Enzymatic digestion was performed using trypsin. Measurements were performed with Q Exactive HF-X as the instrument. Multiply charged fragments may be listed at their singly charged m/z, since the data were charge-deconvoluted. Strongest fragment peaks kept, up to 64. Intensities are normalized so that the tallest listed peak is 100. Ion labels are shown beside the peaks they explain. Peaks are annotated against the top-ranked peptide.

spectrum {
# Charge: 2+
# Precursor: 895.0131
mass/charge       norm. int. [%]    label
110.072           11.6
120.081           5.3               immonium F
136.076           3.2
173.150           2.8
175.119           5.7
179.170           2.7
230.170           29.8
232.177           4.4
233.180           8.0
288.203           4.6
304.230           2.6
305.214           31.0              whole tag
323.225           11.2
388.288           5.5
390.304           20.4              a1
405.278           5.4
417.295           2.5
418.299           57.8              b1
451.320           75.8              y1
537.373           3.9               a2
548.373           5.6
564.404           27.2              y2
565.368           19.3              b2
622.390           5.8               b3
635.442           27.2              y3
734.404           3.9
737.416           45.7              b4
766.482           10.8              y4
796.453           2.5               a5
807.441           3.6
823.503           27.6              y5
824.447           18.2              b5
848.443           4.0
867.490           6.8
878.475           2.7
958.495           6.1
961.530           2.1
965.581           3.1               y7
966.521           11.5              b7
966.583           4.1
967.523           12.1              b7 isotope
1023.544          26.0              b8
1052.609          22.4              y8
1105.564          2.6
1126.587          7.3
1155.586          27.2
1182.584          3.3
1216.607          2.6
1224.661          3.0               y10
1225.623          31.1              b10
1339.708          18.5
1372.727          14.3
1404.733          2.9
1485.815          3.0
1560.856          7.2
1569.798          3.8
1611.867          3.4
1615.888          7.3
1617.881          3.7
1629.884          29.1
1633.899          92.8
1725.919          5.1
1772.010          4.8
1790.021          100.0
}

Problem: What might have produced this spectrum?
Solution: [TMTpro]-LFGDSAAGMAIK[TMTpro] (prob. 0.99)

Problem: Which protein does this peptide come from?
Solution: Hypoxia up-regulated protein 1 (HYOU1, A0A9F2RAI7), residues 45 to 56.

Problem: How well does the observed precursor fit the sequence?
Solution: The theoretical value, m/z 895.0123, yields a relative error of +0.9 ppm.